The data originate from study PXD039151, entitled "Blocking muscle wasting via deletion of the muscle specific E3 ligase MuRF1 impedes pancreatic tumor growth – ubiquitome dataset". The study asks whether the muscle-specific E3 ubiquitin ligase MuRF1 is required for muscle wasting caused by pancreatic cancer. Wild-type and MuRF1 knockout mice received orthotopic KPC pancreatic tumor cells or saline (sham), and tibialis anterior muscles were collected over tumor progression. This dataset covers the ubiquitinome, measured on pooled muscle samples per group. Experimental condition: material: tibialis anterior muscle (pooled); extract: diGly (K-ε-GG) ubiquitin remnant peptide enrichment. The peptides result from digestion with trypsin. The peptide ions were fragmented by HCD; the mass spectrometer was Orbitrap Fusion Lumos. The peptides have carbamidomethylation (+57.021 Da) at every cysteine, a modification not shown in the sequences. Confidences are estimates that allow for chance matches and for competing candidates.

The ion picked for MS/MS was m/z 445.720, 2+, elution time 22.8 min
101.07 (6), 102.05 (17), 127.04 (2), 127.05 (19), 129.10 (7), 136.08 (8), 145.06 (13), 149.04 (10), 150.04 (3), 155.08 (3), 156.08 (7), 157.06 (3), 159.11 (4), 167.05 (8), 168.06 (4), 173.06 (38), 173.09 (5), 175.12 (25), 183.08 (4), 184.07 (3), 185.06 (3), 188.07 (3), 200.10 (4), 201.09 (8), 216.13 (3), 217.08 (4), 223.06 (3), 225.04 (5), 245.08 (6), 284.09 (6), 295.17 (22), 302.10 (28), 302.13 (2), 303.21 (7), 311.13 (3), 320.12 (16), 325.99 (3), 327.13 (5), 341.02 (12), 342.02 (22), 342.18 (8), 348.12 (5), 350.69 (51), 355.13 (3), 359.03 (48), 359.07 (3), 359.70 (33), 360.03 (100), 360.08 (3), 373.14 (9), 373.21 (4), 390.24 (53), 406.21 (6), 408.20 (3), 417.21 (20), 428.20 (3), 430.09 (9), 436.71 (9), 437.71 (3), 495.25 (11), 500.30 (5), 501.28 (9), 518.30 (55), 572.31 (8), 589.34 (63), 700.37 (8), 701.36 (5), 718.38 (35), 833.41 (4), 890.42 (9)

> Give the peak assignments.
589.34 y5
518.30 y4
390.24 y3
350.69 y6-H2O++
173.06 b2
718.38 y6
359.70 y6++
302.10 b3
175.12 y1
295.17 y5++
417.21 y7++
102.05 Imm-E
145.06 a2
501.28 y4-NH3
436.71 p-H2O++
373.14 b4
700.37 y6-H2O
572.31 y5-NH3
201.09 internal EA
303.21 y2
245.08 internal DE
284.09 b3-H2O
101.07 Imm-Q
701.36 y6-NH3
173.09 internal EA-CO
500.30 y4-H2O
373.21 y3-NH3
183.08 internal EA-H2O
833.41 y7
217.08 internal DE-CO
200.10 internal AQ
216.13 internal SK
355.13 b4-H2O
408.20 y7-H2O++

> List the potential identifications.
GDEAQSKR, 99%

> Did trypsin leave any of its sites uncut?
1 left uncut: after K7.